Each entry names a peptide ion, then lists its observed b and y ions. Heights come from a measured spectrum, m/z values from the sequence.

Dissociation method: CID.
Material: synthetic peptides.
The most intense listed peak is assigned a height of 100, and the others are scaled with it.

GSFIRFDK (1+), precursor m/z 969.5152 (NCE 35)
292.129 <1> = b3 / 405.213 <1> = b4 / 409.208 <1> = y3 / 561.314 <9> = b5 / 565.309 <1> = y4
678.393 <1> = y5 / 708.383 <5> = b6 / 823.410 <100> = b7 / 825.462 <2> = y6 / 912.494 <1> = y7

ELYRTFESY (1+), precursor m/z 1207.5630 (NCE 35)
398.156 <1> = y3 / 406.197 <2> = b3 / 545.224 <3> = y4 / 562.298 <18> = b4 / 646.272 <7> = y5
663.346 <7> = b5 / 802.373 <10> = y6 / 810.414 <16> = b6 / 939.457 <100> = b7 / 965.436 <10> = y7
1026.489 <48> = b8 / 1078.520 <73> = y8

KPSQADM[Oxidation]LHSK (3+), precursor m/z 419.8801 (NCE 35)
147.113 <5> = y1 / 157.097 <3> = b3++ / 221.126 <2> = b4++ / 226.155 <14> = b2 / 234.145 <21> = y2
313.187 <1> = b3 / 314.158 <12> = b6++ / 316.165 <28> = y5++ / 371.204 <7> = y3 / 373.679 <18> = y6++
387.676 <18> = b7++ / 409.197 <11> = y7++ / 441.246 <8> = b4 / 444.218 <4> = b8++ / 473.227 <8> = y8++
484.288 <2> = y4 / 512.283 <9> = b5 / 516.743 <21> = y9++ / 556.264 <13> = b10++ / 565.269 <100> = y10++
627.310 <8> = b6 / 631.323 <7> = y5 / 746.350 <6> = y6 / 817.387 <1> = y7 / 887.429 <5> = b8
945.446 <2> = y8

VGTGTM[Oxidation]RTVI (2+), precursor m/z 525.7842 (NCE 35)
157.097 <1> = b2 / 231.170 <8> = y2 / 258.145 <3> = b3 / 315.166 <1> = b4 / 318.181 <1> = y5++
332.218 <1> = y3 / 360.179 <3> = b7++ / 368.705 <3> = y6++ / 397.215 <1> = y7++ / 410.703 <13> = b8++
416.214 <2> = b5 / 447.739 <26> = y8++ / 460.237 <100> = b9++ / 476.250 <10> = y9++ / 488.319 <5> = y4
563.249 <2> = b6 / 635.354 <4> = y5 / 719.350 <4> = b7 / 736.402 <6> = y6 / 793.424 <11> = y7
820.398 <17> = b8 / 894.471 <2> = y8 / 919.467 <9> = b9 / 951.493 <3> = y9

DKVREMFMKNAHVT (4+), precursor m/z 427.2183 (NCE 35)
120.066 <1> = y1 / 122.568 <1> = b2++ / 167.104 <1> = b4+++ / 210.119 <1> = b5+++ / 214.119 <1> = y4++
219.134 <4> = y2 / 223.794 <1> = y6+++ / 244.129 <1> = b2 / 250.153 <1> = b4++ / 267.474 <1> = y7+++
271.140 <2> = y5++ / 302.822 <1> = b7+++ / 314.674 <1> = b5++ / 316.497 <1> = y8+++ / 335.188 <1> = y6++
343.198 <1> = b3 / 346.502 <1> = b8+++ / 356.193 <3> = y3 / 360.177 <1> = y9+++ / 380.195 <2> = b6++
389.200 <8> = b9+++ / 400.708 <3> = y7++ / 403.191 <2> = y10+++ / 427.214 <1> = b10+++ / 427.230 <1> = y4
453.729 <6> = b7++ / 455.225 <4> = y11+++ / 474.242 <3> = y8++ / 488.248 <20> = y12+++ / 496.580 <100> = b12+++
499.299 <1> = b4 / 519.249 <11> = b8++ / 529.603 <70> = b13+++ / 539.762 <8> = y9++ / 541.273 <9> = y5
583.296 <9> = b9++ / 604.284 <1> = y10++ / 628.341 <1> = b5 / 640.318 <1> = b10++ / 669.368 <1> = y6
675.836 <1> = b11++ / 682.334 <1> = y11++ / 744.366 <6> = b12++ / 759.382 <1> = b6 / 795.916 <1> = y13++
800.408 <1> = y7 / 906.450 <1> = b7 / 1037.491 <1> = b8

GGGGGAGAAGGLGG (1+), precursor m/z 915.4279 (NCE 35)
286.115 <1> = b5 / 303.166 <1> = y4 / 357.152 <1> = b6 / 360.188 <1> = y5 / 414.173 <1> = b7
431.225 <9> = y6 / 485.210 <6> = b8 / 502.262 <6> = y7 / 556.247 <13> = b9 / 559.283 <19> = y8
613.269 <7> = b10 / 630.321 <9> = y9 / 670.290 <14> = b11 / 687.342 <11> = y10 / 744.363 <10> = y11
783.374 <100> = b12 / 801.385 <18> = y12 / 840.396 <34> = b13 / 858.406 <1> = y13

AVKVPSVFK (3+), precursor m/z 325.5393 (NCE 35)
147.113 <1> = y1 / 150.108 <1> = b3++ / 171.113 <24> = b2 / 197.128 <2> = y3++ / 248.168 <3> = b5++
289.171 <6> = y5++ / 291.684 <7> = b6++ / 294.181 <9> = y2 / 299.208 <1> = b3 / 338.705 <1> = y6++
341.218 <1> = b7++ / 398.276 <6> = b4 / 402.753 <100> = y7++ / 414.753 <1> = b8++ / 452.287 <11> = y8++
480.282 <5> = y4 / 495.329 <1> = b5 / 577.334 <3> = y5 / 582.361 <2> = b6 / 676.403 <1> = y6
681.429 <1> = b7